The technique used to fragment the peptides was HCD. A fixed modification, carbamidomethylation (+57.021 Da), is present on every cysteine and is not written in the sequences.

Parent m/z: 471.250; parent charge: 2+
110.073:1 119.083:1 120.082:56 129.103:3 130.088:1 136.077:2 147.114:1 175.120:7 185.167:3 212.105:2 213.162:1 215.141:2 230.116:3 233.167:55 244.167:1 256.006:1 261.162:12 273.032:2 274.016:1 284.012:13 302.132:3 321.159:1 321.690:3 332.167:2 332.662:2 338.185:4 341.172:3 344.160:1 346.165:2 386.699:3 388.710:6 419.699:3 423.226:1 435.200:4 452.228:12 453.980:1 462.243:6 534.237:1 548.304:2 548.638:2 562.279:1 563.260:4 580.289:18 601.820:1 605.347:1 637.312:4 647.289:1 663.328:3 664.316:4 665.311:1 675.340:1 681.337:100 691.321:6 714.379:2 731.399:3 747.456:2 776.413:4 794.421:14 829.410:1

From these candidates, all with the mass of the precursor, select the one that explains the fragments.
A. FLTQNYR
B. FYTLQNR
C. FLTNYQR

Final answer: A, FLTQNYR.

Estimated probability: 0.99
Ions assigned: 120.082 imm(F), 136.077 imm(Y), 175.120 y1, 212.105 TQ-H2O internal, 215.141 LT internal, 230.116 TQ internal, 233.167 a2, 261.162 b2, 321.159 y2-NH3, 332.167 y5-H2O^2, 332.662 y5-NH3^2, 338.185 y2, 341.172 y5^2, 344.160 TQN internal, 388.710 y6-H2O^2, 435.200 y3-NH3, 452.228 y3, 462.243 p-H2O^2, 562.279 y4-H2O, 563.260 y4-NH3, 580.289 y4, 663.328 y5-H2O, 664.316 y5-NH3, 681.337 y5, 776.413 y6-H2O, 794.421 y6